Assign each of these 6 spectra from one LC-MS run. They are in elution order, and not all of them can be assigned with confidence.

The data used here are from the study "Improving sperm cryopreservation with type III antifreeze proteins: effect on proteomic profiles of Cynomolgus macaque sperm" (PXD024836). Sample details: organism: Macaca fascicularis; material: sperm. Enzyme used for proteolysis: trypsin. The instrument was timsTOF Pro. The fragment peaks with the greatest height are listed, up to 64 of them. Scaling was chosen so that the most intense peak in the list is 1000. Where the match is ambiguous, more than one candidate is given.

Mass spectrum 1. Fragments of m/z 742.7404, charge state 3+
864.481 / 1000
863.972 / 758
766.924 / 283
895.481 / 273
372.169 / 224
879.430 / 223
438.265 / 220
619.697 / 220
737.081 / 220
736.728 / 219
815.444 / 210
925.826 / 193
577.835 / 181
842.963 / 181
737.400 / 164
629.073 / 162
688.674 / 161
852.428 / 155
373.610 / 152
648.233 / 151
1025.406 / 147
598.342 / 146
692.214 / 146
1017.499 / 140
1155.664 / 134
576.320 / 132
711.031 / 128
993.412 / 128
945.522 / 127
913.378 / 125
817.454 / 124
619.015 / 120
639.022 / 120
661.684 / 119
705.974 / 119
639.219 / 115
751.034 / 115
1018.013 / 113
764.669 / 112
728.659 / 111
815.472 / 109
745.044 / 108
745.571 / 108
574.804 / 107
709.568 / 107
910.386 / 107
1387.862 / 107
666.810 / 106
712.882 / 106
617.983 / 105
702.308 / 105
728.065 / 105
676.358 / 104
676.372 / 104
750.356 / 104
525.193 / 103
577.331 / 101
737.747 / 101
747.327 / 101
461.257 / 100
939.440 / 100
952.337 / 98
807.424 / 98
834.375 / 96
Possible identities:
* EEIKPPPPPSPPPRPATPPPK | probable, 90%
Mods: none
Matched intensity: 34%
Annotated peaks:
y4	438.27
y11^2	577.84
y15^2	766.92
y16^2	815.44
y17^2	863.97
y18^3	619.02
b3	372.17
b6-H2O	676.37
parent-H2O^3	736.73
parent-NH3^3	737.08
y17^2 M+1	864.48

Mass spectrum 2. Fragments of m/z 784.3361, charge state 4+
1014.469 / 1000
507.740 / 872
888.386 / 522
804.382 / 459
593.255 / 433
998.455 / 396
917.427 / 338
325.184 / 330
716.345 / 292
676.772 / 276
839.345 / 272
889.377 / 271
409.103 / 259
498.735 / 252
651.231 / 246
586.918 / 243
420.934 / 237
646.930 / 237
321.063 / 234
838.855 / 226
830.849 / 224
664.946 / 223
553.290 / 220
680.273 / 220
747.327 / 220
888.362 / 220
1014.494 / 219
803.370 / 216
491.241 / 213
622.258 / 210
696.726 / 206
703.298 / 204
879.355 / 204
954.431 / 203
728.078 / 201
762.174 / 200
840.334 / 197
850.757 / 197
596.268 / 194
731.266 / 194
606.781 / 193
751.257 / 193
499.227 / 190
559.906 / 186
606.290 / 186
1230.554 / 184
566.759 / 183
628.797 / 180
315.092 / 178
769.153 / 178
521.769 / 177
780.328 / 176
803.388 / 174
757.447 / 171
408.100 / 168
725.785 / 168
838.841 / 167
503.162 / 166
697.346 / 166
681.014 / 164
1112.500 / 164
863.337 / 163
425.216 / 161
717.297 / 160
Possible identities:
* C(+57.02)C(+57.02)SLETKPEC(+57.02)SPLNVESEPNSPQTQDK | probable, 90%
Mods: carbamidomethylation on C1, carbamidomethylation on C2 and carbamidomethylation on C10
Matched intensity: 33%
Annotated peaks:
y4	491.24
y6	716.35
y7	803.39
y8	917.43
y9	1014.49
y9^2	507.74
y11	1230.55
b2	321.06
b3	408.10
b6	751.26
b7	879.36
b11^2	676.77
b14^2	838.86
b15^2	888.39
y9-H2O^2	498.74
y9-NH3^2	499.23
y11-H2O^2	606.78
b4-H2O	503.16
int. PLN	325.18

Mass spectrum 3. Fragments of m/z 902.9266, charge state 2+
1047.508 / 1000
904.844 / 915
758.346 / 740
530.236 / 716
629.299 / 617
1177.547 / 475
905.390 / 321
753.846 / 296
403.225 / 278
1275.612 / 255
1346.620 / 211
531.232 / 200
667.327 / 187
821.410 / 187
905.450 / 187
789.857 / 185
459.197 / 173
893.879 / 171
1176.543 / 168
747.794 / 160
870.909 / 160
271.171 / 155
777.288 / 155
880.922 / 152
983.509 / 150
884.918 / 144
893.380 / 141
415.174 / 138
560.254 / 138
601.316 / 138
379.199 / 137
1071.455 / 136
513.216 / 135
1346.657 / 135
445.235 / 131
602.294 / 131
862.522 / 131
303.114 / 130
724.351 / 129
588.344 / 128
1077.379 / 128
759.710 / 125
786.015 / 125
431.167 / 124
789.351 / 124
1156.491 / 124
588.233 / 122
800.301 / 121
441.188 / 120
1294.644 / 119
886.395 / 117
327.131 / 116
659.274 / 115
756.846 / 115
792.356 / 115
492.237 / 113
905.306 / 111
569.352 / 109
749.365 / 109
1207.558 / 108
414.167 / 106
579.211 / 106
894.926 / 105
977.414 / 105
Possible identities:
* AVGAC(+57.02)AVEPESM(+15.99)AIIDR | probable, 90%
Mods: carbamidomethylation on C5 and oxidation on M12
Matched intensity: 41%
Annotated peaks:
y3	403.23
y7	821.41
y9	1047.51
y10	1176.54
y11	1275.61
y12	1346.66
y13^2	753.85
y14^2	789.35
b5	459.20
b6	530.24
b7	629.30
b8	758.35
b11	1071.46
y9-CH4SO	983.51
b5-H2O	441.19
y14^2 M+1	789.86

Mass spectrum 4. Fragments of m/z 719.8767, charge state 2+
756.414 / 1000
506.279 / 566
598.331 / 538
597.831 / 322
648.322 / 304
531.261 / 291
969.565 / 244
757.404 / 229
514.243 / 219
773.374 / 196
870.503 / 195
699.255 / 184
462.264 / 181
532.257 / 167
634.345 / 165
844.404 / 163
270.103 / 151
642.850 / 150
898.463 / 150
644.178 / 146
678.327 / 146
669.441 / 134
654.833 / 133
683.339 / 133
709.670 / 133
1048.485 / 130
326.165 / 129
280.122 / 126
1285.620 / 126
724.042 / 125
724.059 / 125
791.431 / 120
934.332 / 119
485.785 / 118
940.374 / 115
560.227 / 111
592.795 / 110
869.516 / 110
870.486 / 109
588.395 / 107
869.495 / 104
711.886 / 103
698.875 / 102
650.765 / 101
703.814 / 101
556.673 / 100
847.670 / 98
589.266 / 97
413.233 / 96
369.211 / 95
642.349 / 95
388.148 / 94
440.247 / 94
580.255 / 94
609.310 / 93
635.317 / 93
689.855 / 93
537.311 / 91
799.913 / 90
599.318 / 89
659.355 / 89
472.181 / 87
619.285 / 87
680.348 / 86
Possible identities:
* (+42.01)-MAPEVLPKPQMR | probable, 90%
Mods: acetylation on the N-terminus
Matched intensity: 22%
Annotated peaks:
y4	531.26
y5	659.36
y6	756.41
y7	869.50
y10^2	597.83
b6	683.34
y4-NH3	514.24
int. PEV	326.17

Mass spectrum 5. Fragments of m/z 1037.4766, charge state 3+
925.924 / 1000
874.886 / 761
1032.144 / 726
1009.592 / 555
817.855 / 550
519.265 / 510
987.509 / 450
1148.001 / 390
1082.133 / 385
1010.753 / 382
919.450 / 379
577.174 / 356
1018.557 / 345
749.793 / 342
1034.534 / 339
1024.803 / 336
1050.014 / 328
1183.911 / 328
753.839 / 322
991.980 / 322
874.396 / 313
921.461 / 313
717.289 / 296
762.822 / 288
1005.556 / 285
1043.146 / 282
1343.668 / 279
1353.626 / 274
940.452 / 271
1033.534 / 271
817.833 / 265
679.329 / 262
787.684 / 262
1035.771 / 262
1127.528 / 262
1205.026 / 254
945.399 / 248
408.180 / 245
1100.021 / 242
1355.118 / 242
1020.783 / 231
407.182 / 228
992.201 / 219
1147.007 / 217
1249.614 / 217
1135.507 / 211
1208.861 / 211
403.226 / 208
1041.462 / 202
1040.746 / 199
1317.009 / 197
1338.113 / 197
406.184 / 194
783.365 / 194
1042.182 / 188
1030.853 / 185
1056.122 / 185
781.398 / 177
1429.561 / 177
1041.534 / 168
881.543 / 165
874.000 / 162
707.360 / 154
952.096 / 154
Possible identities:
* LQENNHC(+57.02)HVAC(+57.02)SALITDDLTDAIIC(+57.02)AR | possible, 60%
Annotated peaks:
y3	406.18
y4	519.27
y8	919.45
b14^2	817.86
b15^2	874.40
b20^2	1147.01
b12-NH3^2	717.29

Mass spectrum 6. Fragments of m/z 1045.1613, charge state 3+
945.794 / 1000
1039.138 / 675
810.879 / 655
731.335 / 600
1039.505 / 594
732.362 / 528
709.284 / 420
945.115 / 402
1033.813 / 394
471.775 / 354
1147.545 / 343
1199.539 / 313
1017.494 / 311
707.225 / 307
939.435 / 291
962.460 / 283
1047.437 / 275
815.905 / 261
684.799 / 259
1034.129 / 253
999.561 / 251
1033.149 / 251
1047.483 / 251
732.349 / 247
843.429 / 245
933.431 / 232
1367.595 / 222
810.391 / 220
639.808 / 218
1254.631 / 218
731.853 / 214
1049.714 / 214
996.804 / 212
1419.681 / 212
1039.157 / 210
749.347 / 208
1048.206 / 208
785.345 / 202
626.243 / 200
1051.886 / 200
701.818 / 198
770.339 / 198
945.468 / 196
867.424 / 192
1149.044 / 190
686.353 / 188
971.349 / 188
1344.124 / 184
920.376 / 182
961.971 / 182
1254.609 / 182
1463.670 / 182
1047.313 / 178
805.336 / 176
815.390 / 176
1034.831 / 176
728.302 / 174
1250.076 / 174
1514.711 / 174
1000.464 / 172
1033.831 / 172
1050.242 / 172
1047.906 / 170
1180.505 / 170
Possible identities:
* EGNPNNTLDFLWLGTPSTMTTSASSHLNK | possible, 60%
Annotated peaks:
y8	843.43
y14^2	731.34
y16^2	810.39
y21^2	1147.55
y23^2	1254.63
b6	626.24
b13	1514.71
b7-H2O	709.28
parent-H2O^3	1039.16
parent-NH3^3	1039.51